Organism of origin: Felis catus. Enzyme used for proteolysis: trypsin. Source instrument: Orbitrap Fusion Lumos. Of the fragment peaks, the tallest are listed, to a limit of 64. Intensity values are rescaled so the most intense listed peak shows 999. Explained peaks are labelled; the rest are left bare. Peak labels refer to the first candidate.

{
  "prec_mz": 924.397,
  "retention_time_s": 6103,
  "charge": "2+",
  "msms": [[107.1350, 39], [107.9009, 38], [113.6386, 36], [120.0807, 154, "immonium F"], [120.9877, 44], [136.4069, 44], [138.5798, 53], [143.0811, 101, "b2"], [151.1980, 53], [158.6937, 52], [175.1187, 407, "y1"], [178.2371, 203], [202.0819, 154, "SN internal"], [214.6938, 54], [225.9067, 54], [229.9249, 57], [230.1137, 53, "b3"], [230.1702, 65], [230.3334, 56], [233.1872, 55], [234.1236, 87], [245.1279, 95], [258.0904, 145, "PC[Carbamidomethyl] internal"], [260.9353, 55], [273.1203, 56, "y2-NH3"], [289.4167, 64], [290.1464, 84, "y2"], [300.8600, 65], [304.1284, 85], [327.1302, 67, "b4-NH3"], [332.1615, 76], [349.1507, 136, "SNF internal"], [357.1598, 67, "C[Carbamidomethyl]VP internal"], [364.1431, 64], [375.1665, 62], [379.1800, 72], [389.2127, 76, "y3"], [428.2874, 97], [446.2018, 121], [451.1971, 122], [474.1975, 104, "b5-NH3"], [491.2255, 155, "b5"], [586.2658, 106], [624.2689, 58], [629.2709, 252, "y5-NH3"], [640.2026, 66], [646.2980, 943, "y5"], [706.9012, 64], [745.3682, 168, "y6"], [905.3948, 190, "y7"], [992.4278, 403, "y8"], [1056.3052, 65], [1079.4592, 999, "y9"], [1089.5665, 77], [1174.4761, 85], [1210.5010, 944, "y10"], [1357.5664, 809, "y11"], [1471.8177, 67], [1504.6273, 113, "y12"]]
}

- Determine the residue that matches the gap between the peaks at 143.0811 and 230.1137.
  The interval measures 87.0326 and matches serine (S), residue mass 87.0320.

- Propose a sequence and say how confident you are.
  * AASNFFMSSC[Carbamidomethyl]VPC[Carbamidomethyl]VDR - 99%

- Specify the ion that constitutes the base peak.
  The peak at m/z 1079.4592 is y9: the last 9 residues (SSCVPCVDR), charge 1+.

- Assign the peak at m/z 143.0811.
  The ion observed at m/z 143.0811 is b2. It represents the first 2 residues (AA), charge 1+.

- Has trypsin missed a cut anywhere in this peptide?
  None were missed.

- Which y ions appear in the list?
  y1, y2, y3, y5, y6, y7, y8, y9, y10, y11 and y12.